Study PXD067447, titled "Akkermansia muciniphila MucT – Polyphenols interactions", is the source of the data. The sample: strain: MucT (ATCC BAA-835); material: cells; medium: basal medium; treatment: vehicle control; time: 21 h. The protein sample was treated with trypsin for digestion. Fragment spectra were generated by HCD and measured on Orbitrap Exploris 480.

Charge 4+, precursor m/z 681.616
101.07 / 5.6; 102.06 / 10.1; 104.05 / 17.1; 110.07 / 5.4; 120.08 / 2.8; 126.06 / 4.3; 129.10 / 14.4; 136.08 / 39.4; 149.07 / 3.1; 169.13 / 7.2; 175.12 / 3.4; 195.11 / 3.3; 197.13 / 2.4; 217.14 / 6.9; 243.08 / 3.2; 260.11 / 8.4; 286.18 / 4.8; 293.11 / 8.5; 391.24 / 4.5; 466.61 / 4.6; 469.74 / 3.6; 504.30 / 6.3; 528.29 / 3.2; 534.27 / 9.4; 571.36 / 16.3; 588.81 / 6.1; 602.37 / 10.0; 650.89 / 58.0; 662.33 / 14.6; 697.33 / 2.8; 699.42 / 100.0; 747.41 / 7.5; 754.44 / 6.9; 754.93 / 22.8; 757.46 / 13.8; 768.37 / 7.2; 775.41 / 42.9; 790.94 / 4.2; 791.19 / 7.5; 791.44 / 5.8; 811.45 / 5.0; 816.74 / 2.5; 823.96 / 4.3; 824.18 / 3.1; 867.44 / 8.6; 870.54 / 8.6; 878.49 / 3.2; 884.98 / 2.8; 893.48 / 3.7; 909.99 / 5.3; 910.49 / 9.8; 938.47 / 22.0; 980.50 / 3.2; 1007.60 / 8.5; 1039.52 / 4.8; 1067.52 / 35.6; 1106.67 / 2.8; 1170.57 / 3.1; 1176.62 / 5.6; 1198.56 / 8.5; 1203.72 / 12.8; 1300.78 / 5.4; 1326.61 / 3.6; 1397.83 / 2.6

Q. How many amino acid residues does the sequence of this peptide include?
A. Number of residues: 24.

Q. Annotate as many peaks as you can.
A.
| m/z | ion |
|---|---|
| 699.42 | y13²⁺ |
| 650.89 | y12²⁺ |
| 775.41 | b7 |
| 136.08 | Imm-Y |
| 1067.52 | b9 |
| 754.93 | y14-NH3²⁺ |
| 938.47 | b8 |
| 104.05 | Imm-M |
| 571.36 | y5 |
| 662.33 | b6 |
| 757.46 | y7 |
| 1203.72 | y11 |
| 102.06 | Imm-E |
| 602.37 | y11²⁺ |
| 534.27 | b4 |
| 870.54 | y8 |
| 293.11 | YE internal |
| 1198.56 | b10 |
| 1007.60 | y9 |
| 260.11 | MQ internal |
| 747.41 | a7 |
| 169.13 | PV-CO internal |
| 754.44 | y14-H2O²⁺ |
| 504.30 | y9²⁺ |
| 101.07 | Imm-Q |
| 1300.78 | y12 |
| 110.07 | Imm-H |
| 286.18 | y5²⁺ |
| 1039.52 | a9 |
| 466.61 | y13³⁺ |
| 391.24 | PPPV internal |
| 893.48 | y16²⁺ |
| 469.74 | b8²⁺ |
| 1326.61 | b11 |
| 175.12 | y1 |
| 195.11 | PP internal |
| 528.29 | PPPVH internal |
| 1170.57 | a10 |
| 1106.67 | y10 |
| 884.98 | y16-NH3²⁺ |
| 1397.83 | y13 |
| 197.13 | PV internal |

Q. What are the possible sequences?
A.
1. YRVDGALYEMQPPPVHLSVPVISR	99%

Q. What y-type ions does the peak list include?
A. y1, y5, y7, y8, y9, y10, y11, y12, y13 and y16.

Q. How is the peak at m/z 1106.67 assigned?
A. For m/z 1106.67, the assignment is y10: the last 10 residues (VHLSVPVISR), charge 1+.